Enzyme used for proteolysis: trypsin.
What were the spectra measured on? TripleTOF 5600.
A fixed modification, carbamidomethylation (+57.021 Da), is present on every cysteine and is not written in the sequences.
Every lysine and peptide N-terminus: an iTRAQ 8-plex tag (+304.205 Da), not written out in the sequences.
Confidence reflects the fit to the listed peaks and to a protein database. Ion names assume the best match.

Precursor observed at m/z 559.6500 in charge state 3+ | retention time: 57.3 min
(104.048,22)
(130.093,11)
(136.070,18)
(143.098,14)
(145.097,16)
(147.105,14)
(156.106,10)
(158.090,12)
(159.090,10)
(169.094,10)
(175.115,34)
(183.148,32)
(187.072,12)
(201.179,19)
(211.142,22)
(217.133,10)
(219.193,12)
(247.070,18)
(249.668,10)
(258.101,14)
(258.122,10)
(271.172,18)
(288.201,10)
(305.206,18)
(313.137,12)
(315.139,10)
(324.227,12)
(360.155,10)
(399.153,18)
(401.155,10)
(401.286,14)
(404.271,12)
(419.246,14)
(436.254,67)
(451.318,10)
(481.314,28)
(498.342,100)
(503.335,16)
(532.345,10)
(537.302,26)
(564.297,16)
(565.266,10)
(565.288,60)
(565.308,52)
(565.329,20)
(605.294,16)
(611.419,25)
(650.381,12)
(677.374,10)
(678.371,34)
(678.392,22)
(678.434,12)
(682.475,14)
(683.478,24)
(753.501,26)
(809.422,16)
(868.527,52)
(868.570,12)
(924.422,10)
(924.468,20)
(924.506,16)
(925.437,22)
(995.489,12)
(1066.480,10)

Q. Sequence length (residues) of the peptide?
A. 12 amino acid residues.

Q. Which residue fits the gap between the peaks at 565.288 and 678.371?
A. The distance between the peaks is 113.083, which fits the residue mass of leucine or isoleucine (L/I), 113.084.

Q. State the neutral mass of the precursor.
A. From (m/z − 1.00728) × 3 we get 1675.928 Da.

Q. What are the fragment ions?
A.
* 288.201 = y2
* 401.286 = y3
* 498.342 = y4
* 611.419 = y5
* 753.501 = y7
* 868.527 = y8
* 436.254 = b1
* 565.288 = b2
* 678.371 = b3
* 809.422 = b4
* 995.489 = b6
* 158.090 = y1-NH3
* 271.172 = y2-NH3
* 481.314 = y4-NH3
* 537.302 = a2
* 650.381 = a3
* 187.072 = int DA
* 324.227 = int LPL

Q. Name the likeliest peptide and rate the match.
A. MELMDAALPLLR
Confidence in the match: 0.99

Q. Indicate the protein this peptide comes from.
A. Malate dehydrogenase (Ahy_A02g009486, A0A445EH47), residues 56 to 67 (not unique: other genes encoding it, 1).

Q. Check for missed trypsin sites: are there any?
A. None were missed.

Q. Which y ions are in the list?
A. y2, y3, y4, y5, y7 and y8.

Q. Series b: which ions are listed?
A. b1, b2, b3, b4 and b6.